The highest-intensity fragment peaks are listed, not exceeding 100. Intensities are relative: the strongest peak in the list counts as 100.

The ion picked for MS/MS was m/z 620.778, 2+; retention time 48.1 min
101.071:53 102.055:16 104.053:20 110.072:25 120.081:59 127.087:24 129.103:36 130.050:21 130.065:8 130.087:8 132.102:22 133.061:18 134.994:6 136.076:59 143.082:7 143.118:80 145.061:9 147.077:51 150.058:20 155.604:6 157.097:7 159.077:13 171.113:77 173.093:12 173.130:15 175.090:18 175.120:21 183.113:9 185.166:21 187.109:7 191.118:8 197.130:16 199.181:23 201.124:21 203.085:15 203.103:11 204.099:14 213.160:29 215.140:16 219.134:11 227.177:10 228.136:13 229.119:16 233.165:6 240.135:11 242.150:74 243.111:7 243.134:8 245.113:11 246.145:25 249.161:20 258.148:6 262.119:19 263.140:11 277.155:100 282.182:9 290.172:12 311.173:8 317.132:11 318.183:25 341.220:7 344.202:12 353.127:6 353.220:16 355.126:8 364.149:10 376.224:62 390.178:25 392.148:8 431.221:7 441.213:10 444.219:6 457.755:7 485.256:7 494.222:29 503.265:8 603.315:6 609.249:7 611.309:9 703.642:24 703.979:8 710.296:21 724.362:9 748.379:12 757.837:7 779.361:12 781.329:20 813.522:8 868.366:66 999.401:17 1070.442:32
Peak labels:
| m/z | ion |
|---|---|
| 175.120 | y1 +R |
| 494.222 | y4 +GMM |
| 609.249 | y5 +D |
| 710.296 | y6 +T |
| 781.329 | y7 +A |
| 868.366 | y8 +S |
| 999.401 | y9 +M |
| 1070.442 | y10 +A |
| 171.113 | b2 +AV |
| 242.150 | b3 +A |
| 143.118 | a2 |
| 104.053 | Imm-M |
Putative peptide: AVAMSATDGMMR
Confidence: almost certain
Also possible: none
Mods: none
Intensity explained: 26%
Cleavages seen: 8 of 11
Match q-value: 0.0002
Taxon: Marchantia polymorpha
Precursor neutral mass: 1239.541 Da
Residues whose order the peaks leave open: A1-V2, G9-M11

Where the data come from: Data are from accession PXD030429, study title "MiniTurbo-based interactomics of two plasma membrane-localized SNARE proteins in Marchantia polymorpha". Sample from Marchantia polymorpha. Digested with trypsin. The fragmentation method was HCD, and the measurements were made on Q Exactive.